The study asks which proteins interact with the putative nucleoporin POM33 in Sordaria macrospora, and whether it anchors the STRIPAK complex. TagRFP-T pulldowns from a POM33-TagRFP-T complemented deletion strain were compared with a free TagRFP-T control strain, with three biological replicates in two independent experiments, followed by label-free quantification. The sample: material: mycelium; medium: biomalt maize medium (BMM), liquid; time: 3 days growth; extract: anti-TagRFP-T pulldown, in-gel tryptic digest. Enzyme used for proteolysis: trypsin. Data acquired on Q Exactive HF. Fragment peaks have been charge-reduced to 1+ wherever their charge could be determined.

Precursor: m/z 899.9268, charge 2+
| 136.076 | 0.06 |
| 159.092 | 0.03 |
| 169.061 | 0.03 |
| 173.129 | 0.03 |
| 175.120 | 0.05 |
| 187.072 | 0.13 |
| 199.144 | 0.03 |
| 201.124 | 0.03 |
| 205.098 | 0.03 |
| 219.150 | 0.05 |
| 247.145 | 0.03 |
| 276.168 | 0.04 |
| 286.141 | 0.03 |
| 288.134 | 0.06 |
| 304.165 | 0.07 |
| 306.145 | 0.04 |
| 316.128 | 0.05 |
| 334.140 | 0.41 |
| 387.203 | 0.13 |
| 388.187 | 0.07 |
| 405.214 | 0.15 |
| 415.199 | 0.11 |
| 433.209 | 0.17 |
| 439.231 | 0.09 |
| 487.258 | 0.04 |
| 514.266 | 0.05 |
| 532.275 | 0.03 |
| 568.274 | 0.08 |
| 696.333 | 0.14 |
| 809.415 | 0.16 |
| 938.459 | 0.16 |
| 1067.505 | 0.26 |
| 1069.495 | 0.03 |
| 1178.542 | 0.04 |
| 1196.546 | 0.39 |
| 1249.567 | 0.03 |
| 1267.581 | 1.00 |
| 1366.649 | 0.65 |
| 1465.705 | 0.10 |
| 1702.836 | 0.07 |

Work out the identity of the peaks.
175.120 y1
276.168 y2
439.231 y3
568.274 y4
696.333 y5
809.415 y6
938.459 y7
1067.505 y8
1196.546 y9
1267.581 y10
1366.649 y11
187.072 b2
334.140 b3
433.209 b4
532.275 b5
1178.542 y9-H2O
1249.567 y10-H2O
169.061 b2-H2O
316.128 b3-H2O
415.199 b4-H2O
514.266 b5-H2O
306.145 a3
405.214 a4
199.144 internal VV
205.098 internal GF
219.150 internal FV-CO
247.145 internal FV
304.165 internal GFV
136.076 imm. Y

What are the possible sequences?
1) EGFVVAEEEIQEYTR - 99%